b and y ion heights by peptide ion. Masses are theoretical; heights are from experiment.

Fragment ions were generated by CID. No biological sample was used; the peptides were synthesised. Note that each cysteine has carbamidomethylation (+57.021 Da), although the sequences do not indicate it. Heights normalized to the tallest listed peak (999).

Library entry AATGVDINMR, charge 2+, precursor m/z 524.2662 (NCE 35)
244.129 20 b3
400.219 60 b5
420.202 50 y3
453.229 310 y8^2
488.748 10 y9^2
515.246 999 b6
533.286 40 y4
628.330 20 b7
648.313 200 y5
747.382 40 y6
804.403 70 y7
905.451 30 y8

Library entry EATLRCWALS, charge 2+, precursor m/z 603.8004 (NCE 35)
201.087 10 b2
219.134 50 y2
459.219 10 b7^2
476.250 20 y4
494.737 290 b8^2
503.761 50 y8^2
539.279 10 y9^2
551.279 999 b9^2
571.320 50 b5
636.281 10 y5
731.350 20 b6
792.382 30 y6
917.430 60 b7
988.467 210 b8
1006.514 10 y8

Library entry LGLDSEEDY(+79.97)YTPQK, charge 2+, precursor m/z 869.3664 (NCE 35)
275.171 30 y2
284.197 50 b3
372.224 999 y3
399.224 330 b4
473.272 330 y4
486.256 200 b5
497.700 20 y7^2
562.221 10 y8^2
615.298 130 b6
636.335 250 y5
670.258 40 y10^2
727.772 170 y11^2
744.341 170 b7
784.314 310 y12^2
812.824 210 y13^2
879.365 260 y6
994.392 549 y7
1102.398 130 b9
1123.434 200 y8
1252.477 230 y9
1265.461 320 b10
1339.509 839 y10
1366.509 719 b11
1454.536 330 y11
1463.561 20 b12
1591.620 110 b13
1624.641 30 y13

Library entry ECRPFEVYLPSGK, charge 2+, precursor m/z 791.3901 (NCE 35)
290.081 20 b2
291.166 30 y3
332.687 20 y6^2
388.219 539 y4
446.182 70 b3
446.742 20 y8^2
459.711 40 b7^2
501.303 110 y5
520.277 20 y9^2
541.242 40 b8^2
568.803 20 y10^2
597.784 30 b9^2
646.311 60 b10^2
664.366 120 y6
690.303 60 b5
718.337 30 b12^2
726.869 799 y12^2
763.435 420 y7
819.345 80 b6
892.477 20 y8
918.414 100 b7
1081.477 220 b8
1136.599 110 y10
1194.561 999 b9
1291.614 10 b10
1292.700 10 y11
1378.646 50 b11
1435.667 40 b12

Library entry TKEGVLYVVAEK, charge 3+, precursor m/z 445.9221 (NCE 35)
147.113 60 y1
223.634 60 y4^2
230.150 210 b2
258.145 260 b5^2
273.168 250 y5^2
276.155 180 y2
314.687 549 b6^2
347.193 539 y3
354.700 999 y6^2
359.193 40 b3
396.219 519 b7^2
411.242 460 y7^2
416.214 20 b4
495.287 210 b9^2
515.282 440 b5
530.805 90 b10^2
545.329 879 y5
553.808 120 y10^2
595.327 90 b11^2
617.856 20 y11^2
628.366 539 b6
708.393 939 y6
791.430 250 b7
821.477 50 y7
890.498 70 b8

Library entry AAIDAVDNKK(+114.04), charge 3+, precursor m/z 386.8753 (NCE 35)
143.081 70 b2
252.150 40 y3^2
256.166 40 b3
261.156 20 y1
309.664 50 y4^2
359.198 80 y5^2
371.193 30 b4
442.230 70 b5
452.230 380 y7^2
503.294 60 y3
508.772 999 y8^2
541.298 20 b6
544.291 120 y9^2
618.321 200 y4
656.325 10 b7
717.389 50 y5
788.426 40 y6

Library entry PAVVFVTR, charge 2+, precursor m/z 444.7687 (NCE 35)
169.097 589 b2
175.119 30 y1
268.166 569 b3
276.167 80 y2
367.234 340 b4
375.235 200 y3
514.302 100 b5
522.303 919 y4
613.371 40 b6
621.372 999 y5
714.419 20 b7
720.440 959 y6
791.477 180 y7

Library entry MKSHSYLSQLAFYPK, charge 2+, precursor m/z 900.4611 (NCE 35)
260.143 10 b2
347.175 40 b3
407.229 280 y3
467.726 30 b8^2
484.234 120 b4
554.297 210 y4
571.266 110 b5
588.298 70 b10^2
615.332 30 y10^2
623.816 70 b11^2
625.334 250 y5
658.848 20 y11^2
697.350 140 b12^2
727.377 380 y12^2
734.329 150 b6
738.419 190 y6
770.893 490 y13^2
778.882 290 b13^2
827.408 100 b14^2
834.941 140 y14^2
847.413 340 b7
866.477 170 y7
934.445 90 b8
953.509 629 y8
1062.504 120 b9
1066.593 539 y9
1175.588 240 b10
1229.656 659 y10
1246.625 270 b11
1316.688 789 y11
1393.693 519 b12
1453.747 220 y12
1540.779 300 y13
1556.757 999 b13